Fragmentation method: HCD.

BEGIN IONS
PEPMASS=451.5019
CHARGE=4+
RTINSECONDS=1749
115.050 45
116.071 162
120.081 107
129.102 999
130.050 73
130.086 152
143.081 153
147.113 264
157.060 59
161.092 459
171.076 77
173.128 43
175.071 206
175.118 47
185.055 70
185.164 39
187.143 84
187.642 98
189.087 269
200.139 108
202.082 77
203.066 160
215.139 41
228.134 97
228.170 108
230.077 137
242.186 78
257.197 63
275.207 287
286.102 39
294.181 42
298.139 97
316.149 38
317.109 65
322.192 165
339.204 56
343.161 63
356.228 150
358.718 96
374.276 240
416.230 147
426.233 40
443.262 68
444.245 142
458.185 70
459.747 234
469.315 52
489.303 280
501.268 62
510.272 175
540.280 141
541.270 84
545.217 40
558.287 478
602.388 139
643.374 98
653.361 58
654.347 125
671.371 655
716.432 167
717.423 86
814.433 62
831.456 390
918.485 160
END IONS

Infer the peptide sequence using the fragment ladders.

For the precursor at m/z 451.5019 in charge state 4+, the neutral mass is 1801.978 Da.

y ladder, starting at 19.018 for water plus a proton, read from the C-terminus:
y1 147.113: +128.095 = K
y2 275.207: +128.094 = K
y3 374.276: +99.069 = V
y4 489.303: +115.027 = D
y5 602.388: +113.085 = L/I
y6 716.432: +114.044 = N
y7 831.456: +115.024 = a mass that would fit D
y8 918.485: +87.029 = S
MH+ exceeds the last y ion by 884.50, corresponding to an open gap

Series: b; read from: N-terminus; start: a proton (1.007):
b2 203.066: +202.059 = possibly A + M, or D + S
b3 316.149: +113.083 = L/I
b4 444.245: +128.096 = K
b5 558.287: +114.042 = N
b6 671.371: +113.084 = L/I

The complement of y 918.485 lies 214.14 from b 671.371: possibly L/I + T

Partial sequence: [202.059]LKNL[214.14]S[115.024]NLDVKK. Mass does not tell L from I, so L stands for either.

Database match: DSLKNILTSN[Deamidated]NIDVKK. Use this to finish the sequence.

The gap of 202.059 is DS, calculated 202.059.
The gap of 214.14 is LT, calculated 214.132.
The gap of 115.024 is N[Deamidated], calculated 115.027.
The whole peptide comes to 1801.979 Da, against 1801.978 measured.

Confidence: highly likely
Close rivals: DSLKNILTSNN[Deamidated]IDVKK (less likely)
Labelled peaks, assuming the first: 129.102 (y1-H2O) | 130.086 (y1-NH3) | 147.113 (y1) | 161.092 (int(TS-CO)) | 171.076 (int(TS-H2O)) | 175.071 (a2) | 185.055 (b2-H2O) | 187.143 (int(LT-CO)) | 187.642 (y3++) | 189.087 (int(TS)) | 200.139 (int(NI-CO)) | 202.082 (int(N[Deamidated]N-CO)) | 203.066 (b2) | 215.139 (int(LT)) | 228.134 (int(NI)) | 228.170 (int(VK)) | 230.077 (int(N[Deamidated]N)) | 242.186 (int(LK)) | 257.197 (y2-H2O) | 275.207 (y2) | 298.139 (b3-H2O) | 316.149 (b3) | 317.109 (int(SN[Deamidated]N)) | 343.161 (int(N[Deamidated]NI)) | 356.228 (int(LKN)) | 358.718 (y6++) | 374.276 (y3) | 416.230 (y7++) | 426.233 (b4-H2O) | 443.262 (int(SLKN)) | 444.245 (b4) | 458.185 (int(N[Deamidated]NID)) | 459.747 (y8++) | 469.315 (int(LKNI)) | 489.303 (y4) | 501.268 (y9-H2O++) | 510.272 (y9++) | 540.280 (b5-H2O) | 558.287 (b5) | 602.388 (y5) | 643.374 (a6) | 653.361 (b6-H2O) | 654.347 (b6-NH3) | 671.371 (b6) | 716.432 (y6) | 814.433 (y7-NH3) | 831.456 (y7) | 918.485 (y8)